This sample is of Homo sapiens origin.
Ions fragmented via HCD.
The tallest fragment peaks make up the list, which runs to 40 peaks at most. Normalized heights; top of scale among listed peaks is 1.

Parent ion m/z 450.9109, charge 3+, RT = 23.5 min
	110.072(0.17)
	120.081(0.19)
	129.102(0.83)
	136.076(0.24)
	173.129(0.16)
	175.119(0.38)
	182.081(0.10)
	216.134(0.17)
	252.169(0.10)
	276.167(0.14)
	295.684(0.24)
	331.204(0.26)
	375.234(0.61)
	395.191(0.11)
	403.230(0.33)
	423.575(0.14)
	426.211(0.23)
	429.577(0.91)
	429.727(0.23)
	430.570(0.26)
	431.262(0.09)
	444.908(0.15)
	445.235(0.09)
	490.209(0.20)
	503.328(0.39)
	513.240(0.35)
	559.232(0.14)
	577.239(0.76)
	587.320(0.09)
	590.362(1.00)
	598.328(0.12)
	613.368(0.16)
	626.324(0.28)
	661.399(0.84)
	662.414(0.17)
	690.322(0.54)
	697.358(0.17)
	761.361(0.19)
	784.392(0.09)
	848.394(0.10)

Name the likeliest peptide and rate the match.
RM(ox)ADSLASKVTR, 99%

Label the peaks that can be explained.
y5 590.362 | parent-CH4SO 3+ 429.577 | y6 661.399 | b5 577.239 | y3 375.234 | b6 690.322 | y4 503.328 | y1 175.119 | b5-CH4SO 513.240 | b6-CH4SO 626.324 | y6 2+ 331.204 | y5 2+ 295.684 | b4-CH4SO 426.211 | b4 490.209 | b7 761.361 | int. SK 216.134 | b7-CH4SO 697.358 | parent-H2O 3+ 444.908 | y2 276.167 | b5-H2O 559.232 | y4 2+ 252.169 | b8 848.394 | parent-NH3 3+ 445.235 | b8-CH4SO 784.392 | y8 2+ 431.262

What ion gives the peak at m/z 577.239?
Ion b5 is the peak at m/z 577.239: the first 5 residues (RMADS), charge 1+.

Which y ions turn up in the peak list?
y1, y2, y3, y4, y5, y6 and y8.

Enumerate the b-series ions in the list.
b4, b5, b6, b7 and b8.